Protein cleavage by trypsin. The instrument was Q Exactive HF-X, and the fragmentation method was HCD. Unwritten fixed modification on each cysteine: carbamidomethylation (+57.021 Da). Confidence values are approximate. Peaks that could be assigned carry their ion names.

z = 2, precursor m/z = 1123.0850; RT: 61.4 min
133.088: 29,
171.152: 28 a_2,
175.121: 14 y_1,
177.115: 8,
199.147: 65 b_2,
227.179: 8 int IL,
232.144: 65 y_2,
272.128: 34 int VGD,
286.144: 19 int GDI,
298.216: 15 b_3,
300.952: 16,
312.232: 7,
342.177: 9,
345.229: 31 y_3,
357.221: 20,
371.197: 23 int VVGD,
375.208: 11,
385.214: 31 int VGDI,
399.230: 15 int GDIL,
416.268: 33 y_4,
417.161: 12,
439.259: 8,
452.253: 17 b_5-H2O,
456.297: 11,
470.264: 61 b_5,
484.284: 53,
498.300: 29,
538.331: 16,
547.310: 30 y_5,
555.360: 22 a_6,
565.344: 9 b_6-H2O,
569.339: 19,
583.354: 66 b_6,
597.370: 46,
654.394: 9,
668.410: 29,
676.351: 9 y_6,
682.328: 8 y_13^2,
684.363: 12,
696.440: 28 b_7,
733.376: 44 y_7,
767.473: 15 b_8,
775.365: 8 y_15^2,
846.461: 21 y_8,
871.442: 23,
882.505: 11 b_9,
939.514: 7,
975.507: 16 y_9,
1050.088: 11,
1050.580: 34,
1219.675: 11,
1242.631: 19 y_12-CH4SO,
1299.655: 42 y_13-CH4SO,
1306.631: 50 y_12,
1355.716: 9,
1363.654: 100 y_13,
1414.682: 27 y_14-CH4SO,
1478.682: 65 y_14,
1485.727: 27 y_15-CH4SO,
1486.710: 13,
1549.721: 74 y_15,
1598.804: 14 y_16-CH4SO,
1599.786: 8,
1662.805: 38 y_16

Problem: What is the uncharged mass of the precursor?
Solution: Neutral mass: 2244.155 Da; formula: (m/z − 1.00728) × 2.

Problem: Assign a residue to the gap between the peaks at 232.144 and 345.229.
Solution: Delta = 113.085; match: leucine or isoleucine (L/I) (residue mass 113.084).

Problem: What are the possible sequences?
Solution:
- VVVGDILADGPSM[Oxidation]ELGEMALGR (99%)

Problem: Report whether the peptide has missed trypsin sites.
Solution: Zero missed sites.